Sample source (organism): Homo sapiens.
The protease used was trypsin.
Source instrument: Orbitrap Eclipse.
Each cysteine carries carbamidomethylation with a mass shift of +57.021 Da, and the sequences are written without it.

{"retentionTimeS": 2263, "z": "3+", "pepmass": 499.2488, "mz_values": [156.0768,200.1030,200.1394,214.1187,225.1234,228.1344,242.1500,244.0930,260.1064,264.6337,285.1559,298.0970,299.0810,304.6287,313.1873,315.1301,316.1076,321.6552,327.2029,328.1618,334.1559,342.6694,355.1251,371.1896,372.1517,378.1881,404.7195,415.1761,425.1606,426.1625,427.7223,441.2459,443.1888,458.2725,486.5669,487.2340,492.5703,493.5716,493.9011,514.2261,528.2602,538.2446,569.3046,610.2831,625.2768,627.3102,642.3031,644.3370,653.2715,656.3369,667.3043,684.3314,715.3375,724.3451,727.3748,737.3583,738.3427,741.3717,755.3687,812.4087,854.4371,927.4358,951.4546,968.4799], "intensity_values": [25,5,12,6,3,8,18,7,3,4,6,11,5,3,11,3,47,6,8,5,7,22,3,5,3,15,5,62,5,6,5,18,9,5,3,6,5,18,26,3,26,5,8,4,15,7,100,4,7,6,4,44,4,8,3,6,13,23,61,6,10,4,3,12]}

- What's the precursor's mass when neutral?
  1494.725 Da, which is the difference m/z − 1.00728 multiplied by 3.

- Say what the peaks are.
  156.0768 is y1 | 200.1030 is internal QA | 200.1394 is internal NI-CO | 214.1187 is internal VN | 225.1234 is b2-NH3 | 228.1344 is internal NI | 242.1500 is b2 | 244.0930 is internal QD | 260.1064 is internal VC | 264.6337 is y4++ | 285.1559 is internal AVN | 298.0970 is y2-H2O | 313.1873 is b3 | 315.1301 is internal QDA | 316.1076 is y2 | 321.6552 is y5++ | 327.2029 is internal VNI | 328.1618 is internal QAQ | 371.1896 is y6++ | 372.1517 is internal QQD | 415.1761 is y3 | 441.2459 is b4 | 443.1888 is internal AQQD | 487.2340 is internal NIVC | 493.5716 is precursor-NH3+++ | 493.9011 is precursor-NH3+++ M+1 | 528.2602 is y4 | 569.3046 is b5 | 625.2768 is y5-NH3 | 642.3031 is y5 | 656.3369 is a6 | 667.3043 is b6-NH3 | 684.3314 is b6 | 724.3451 is y6-NH3 | 727.3748 is a7 | 737.3583 is b7-H2O | 738.3427 is b7-NH3 | 741.3717 is y6 | 755.3687 is b7 | 812.4087 is y7 | 854.4371 is b8 | 927.4358 is y8 | 951.4546 is b9-NH3 | 968.4799 is b9

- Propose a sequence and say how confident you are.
  LQAQQDAVNIVCH - 99%